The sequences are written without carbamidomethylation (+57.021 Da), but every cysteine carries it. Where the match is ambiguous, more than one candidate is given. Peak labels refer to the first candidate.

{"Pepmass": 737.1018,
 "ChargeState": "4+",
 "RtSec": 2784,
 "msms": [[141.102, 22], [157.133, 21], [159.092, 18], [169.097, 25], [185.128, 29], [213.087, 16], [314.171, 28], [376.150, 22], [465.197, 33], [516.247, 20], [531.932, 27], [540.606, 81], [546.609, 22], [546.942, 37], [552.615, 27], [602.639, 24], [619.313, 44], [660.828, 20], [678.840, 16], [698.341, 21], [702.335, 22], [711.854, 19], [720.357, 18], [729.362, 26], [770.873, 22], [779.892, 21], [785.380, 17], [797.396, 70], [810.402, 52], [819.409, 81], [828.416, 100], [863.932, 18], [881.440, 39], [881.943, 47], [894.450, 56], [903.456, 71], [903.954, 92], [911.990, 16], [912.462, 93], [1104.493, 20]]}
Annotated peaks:
678.840,y11(2+)
729.362,y12(2+)
779.892,y13(2+)
828.416,y14(2+)
552.615,y14(3+)
863.932,y15(2+)
912.462,y16(2+)
185.128,b2
314.171,b3
516.247,b5
702.335,b6
619.313,y10-H2O(2+)
720.357,y12-H2O(2+)
770.873,y13-H2O(2+)
819.409,y14-H2O(2+)
903.456,y16-H2O(2+)
903.954,y16-NH3(2+)
1104.493,b10-H2O
157.133,a2
141.102,internal PA-CO
169.097,internal PA
159.092,imm(W)
Putative IDs:
- LAEMAWTTSMPAPTTTTPEEEERPLR - fairly confident, 90%
Mods: none
Theoretical neutral mass: 2944.3947 Da
Precursor error: -5.6 ppm
Explained intensity: 57%
Bonds covered: 10 of 25
Protein match: Soluble scavenger receptor cysteine-rich domain-containing protein SSC5D (SSC5D, A1L4H1)
Residues: 1545-1570
Residues whose order the peaks leave open: L1-A2, M4-A5, T7-M10, T16-R26

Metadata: Species sampled: Homo sapiens. Protein digestion was performed with trypsin. Fragmentation technique: HCD.